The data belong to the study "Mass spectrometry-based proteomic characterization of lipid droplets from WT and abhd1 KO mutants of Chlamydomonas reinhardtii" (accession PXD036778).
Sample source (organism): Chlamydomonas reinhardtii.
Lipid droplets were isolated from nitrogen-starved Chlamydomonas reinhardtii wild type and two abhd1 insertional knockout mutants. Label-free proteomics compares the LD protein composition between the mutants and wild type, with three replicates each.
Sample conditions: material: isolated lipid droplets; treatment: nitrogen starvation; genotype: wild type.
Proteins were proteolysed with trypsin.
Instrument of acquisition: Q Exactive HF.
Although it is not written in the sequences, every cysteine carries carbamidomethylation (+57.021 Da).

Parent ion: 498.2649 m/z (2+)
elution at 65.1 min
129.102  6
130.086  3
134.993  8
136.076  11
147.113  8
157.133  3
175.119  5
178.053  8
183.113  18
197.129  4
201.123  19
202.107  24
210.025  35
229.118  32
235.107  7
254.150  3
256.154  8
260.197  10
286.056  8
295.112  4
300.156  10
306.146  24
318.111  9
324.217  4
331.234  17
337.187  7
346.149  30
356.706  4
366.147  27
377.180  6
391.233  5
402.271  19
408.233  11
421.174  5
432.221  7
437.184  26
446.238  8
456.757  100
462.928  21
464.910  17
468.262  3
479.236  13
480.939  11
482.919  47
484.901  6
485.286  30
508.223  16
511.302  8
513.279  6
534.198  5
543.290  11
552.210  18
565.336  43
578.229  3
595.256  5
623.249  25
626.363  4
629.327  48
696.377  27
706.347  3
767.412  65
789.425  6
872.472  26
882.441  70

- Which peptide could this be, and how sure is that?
  LDAMYAAIK
Confidence: very strong, 99%

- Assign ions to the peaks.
  129.102 (y1-H2O), 130.086 (y1-NH3), 136.076 (imm(Y)), 147.113 (y1), 201.123 (a2), 229.118 (b2), 260.197 (y2), 300.156 (b3), 306.146 (int YAA), 318.111 (int DAM), 331.234 (y3), 366.147 (int AMY), 402.271 (y4), 437.184 (int AMYA), 565.336 (y5), 696.377 (y6), 767.412 (y7), 882.441 (y8)

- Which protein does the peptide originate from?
  Long-chain-fatty-acid--CoA ligase (CHLRE_13g566650v5, A0A2K3CZB0), residues 669 to 677.

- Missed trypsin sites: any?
  Zero missed sites.